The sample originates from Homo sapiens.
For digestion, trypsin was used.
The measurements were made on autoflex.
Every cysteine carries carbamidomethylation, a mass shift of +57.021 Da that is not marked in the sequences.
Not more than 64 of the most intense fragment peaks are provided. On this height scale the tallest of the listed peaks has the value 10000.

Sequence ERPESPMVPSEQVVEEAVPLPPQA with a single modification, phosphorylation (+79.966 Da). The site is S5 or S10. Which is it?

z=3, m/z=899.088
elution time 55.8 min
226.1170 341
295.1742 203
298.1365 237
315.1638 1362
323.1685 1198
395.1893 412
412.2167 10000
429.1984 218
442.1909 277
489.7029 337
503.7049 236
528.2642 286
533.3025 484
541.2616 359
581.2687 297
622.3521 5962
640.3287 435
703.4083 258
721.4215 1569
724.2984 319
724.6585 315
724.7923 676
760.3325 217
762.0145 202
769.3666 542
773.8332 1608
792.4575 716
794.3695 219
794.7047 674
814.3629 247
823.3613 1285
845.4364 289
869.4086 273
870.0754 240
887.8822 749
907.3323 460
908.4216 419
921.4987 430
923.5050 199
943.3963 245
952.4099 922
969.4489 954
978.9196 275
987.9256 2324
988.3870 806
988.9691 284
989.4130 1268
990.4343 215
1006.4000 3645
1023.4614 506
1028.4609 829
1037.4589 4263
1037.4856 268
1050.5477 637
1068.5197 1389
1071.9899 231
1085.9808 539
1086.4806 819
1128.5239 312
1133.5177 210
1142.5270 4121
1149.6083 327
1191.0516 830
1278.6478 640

It sits on S5: ERPES[Phospho]PMVPSEQVVEEAVPLPPQA. Fits S5, not S10: b8++ at 503.7049, b7+ at 907.3323 and b8+ at 1006.4000.

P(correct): 99%
Fragment annotation:
226.1170 PQ internal
298.1365 y3-NH3+
315.1638 y3+
323.1685 PPQ internal
395.1893 y4-NH3+
412.2167 y4+
429.1984 VEEA internal
442.1909 PSEQ internal
503.7049 b8++
533.3025 PLPPQ internal
541.2616 PSEQV internal
581.2687 b5-H3PO4+
622.3521 y6+
640.3287 PSEQVV internal
721.4215 y7+
724.2984 b12++
773.8332 b13++
792.4575 y8+
814.3629 b14-H2O++
823.3613 b14++
887.8822 b15++
907.3323 b7+
908.4216 b8-H3PO4+
921.4987 y9+
943.3963 b16-H2O++
952.4099 b16++
978.9196 b17-H2O++
987.9256 b17++
988.3870 b8-H2O+
1006.4000 b8+
1028.4609 b18-H2O++
1037.4589 b18++
1050.5477 y10+
1085.9808 b19++
1086.4806 b19++ M+1
1133.5177 b20-H2O++
1142.5270 b20++
1149.6083 y11+
1191.0516 b21++